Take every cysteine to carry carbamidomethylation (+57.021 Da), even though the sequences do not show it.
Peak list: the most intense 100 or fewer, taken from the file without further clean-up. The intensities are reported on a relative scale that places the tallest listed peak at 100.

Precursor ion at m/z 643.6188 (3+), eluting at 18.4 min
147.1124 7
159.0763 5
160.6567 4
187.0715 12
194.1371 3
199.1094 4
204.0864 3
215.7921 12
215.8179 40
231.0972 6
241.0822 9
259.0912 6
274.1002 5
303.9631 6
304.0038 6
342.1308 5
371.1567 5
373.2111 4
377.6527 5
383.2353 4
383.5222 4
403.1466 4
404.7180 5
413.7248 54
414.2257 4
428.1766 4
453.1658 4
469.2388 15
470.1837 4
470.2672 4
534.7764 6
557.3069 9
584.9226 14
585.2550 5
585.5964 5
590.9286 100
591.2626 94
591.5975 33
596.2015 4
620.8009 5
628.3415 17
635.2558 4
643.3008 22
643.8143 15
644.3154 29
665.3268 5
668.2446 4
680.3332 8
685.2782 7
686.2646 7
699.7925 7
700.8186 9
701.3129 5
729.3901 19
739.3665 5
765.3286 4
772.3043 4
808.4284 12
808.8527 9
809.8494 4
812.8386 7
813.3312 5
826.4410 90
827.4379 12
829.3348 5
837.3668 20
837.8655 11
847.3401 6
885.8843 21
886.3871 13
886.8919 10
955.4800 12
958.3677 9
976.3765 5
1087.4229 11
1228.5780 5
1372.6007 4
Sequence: ASPGSECGDEAQRPNPEK
Est. probability: 90%
Mods: only the fixed ones
Calculated mass: 1927.8330 Da
Error: +0.8 ppm
Intensity explained: 38%
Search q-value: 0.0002
Identified fragments:
y1: 147.1124
b2: 159.0763
y3: 373.2111
y4-H2O: 469.2388
y9²⁺: 534.7764
y16³⁺: 590.9286
y16³⁺ iso1: 591.2626
y16³⁺ iso2: 591.5975
y11²⁺: 620.8009
y12²⁺: 700.8186
y13²⁺: 765.3286
y14²⁺: 808.8527
y15²⁺: 837.3668
y15²⁺ iso1: 837.8655
y16²⁺: 885.8843
y16²⁺ iso1: 886.3871
y16²⁺ iso2: 886.8919

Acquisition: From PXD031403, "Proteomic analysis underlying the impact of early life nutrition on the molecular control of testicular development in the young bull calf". Sample organism: Bos taurus. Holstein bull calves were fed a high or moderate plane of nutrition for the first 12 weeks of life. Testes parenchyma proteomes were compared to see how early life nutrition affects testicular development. Protease: trypsin. The instrument was Q Exactive, and the fragmentation method was HCD.